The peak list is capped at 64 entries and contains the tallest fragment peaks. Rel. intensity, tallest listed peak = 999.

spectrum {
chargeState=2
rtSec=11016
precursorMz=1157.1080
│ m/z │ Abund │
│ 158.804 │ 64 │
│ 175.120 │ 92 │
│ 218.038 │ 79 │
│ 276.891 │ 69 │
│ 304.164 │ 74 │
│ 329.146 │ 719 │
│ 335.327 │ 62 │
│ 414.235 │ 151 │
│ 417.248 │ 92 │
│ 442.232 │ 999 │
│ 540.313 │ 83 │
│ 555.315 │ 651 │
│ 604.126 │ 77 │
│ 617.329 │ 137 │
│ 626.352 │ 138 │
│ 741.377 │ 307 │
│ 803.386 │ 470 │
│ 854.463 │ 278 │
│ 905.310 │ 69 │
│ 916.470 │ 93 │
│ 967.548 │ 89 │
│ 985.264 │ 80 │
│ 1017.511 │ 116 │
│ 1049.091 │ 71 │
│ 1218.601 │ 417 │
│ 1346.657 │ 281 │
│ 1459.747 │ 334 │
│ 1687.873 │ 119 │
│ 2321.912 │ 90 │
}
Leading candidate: (carb)-AVDILADIIQNSTLGEAEIER [0.90]
Molecular formula: C98H165N27O37
Theoretical neutral mass: 2312.1860 Da
Mass error: +6.7 ppm
Backbone bonds with an ion: 15 of 20
Source protein: Mitochondrial-processing peptidase subunit beta (NEMVEDRAFT_v1g168160, A7S9Y6)
Residues the ladder does not order: A1-D3, N11-S12, G15-E16, A17-E18
Ion assignments: 175.120 is y1, 304.164 is y2, 329.146 is b3, 414.235 is a4, 417.248 is y3, 442.232 is b4, 555.315 is b5, 617.329 is y5, 626.352 is b6, 741.377 is b7, 803.386 is y7, 854.463 is b8, 916.470 is y8, 967.548 is b9, 1017.511 is y9, 1218.601 is y11, 1346.657 is y12, 1459.747 is y13, 1687.873 is y15

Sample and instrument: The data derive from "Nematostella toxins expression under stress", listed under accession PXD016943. Sample from Nematostella vectensis. The sample: material: whole polyps (3 females pooled); strain: North Carolina population; treatment: control (20 °C, normal conditions). enzyme=trypsin. Mass spectrometer Q Exactive, fragmentation HCD.